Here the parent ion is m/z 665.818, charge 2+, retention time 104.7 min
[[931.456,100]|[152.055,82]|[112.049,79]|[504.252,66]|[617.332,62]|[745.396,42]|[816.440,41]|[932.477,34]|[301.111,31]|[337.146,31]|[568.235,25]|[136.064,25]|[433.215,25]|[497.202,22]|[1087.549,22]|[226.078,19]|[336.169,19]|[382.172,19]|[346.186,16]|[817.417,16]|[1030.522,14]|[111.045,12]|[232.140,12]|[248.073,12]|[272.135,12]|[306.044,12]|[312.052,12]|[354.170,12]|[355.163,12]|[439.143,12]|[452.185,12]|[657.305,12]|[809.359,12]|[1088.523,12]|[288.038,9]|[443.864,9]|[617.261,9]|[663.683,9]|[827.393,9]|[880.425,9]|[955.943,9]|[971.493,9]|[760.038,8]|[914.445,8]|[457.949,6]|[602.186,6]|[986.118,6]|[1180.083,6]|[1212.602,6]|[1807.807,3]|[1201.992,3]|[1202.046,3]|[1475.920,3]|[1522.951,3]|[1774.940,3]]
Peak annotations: 232.14 is y2 +GR; 346.19 is y4 +GG; 433.22 is y5 +S; 504.25 is y6 +A; 617.33 is y7 +I; 745.40 is y8 +Q; 816.44 is y9 +A; 931.46 is y10 +D; 1030.52 is y11 +V; 1087.55 is y12 +G; 301.11 is b3 +ENG; 827.39 is b8; 272.14 is y3-NH3; 914.45 is y10-NH3; 382.17 is b4-H2O; 497.20 is b5-H2O; 568.24 is b6-H2O; 880.43 is b9-H2O; 657.31 is prec-NH3 2+
Candidate: ENGVDAQIASGGGR (99%)
Modifications: none
Calculated monoisotopic mass: 1329.6273 Da
Bond coverage: 10 of 13
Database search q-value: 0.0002
Protein: 2,3-bisphosphoglycerate-independent phosphoglycerate mutase 1 (PGM1, O04499)
Protein positions: 192-205
Neutral mass: 1329.621 Da
Order not shown by the fragments: E1-N2, G13-R14

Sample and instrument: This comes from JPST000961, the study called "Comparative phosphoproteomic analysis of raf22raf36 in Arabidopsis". Derived from Arabidopsis thaliana. Enzymatic digestion was performed using trypsin. Mass spectrometer used: TripleTOF 5600.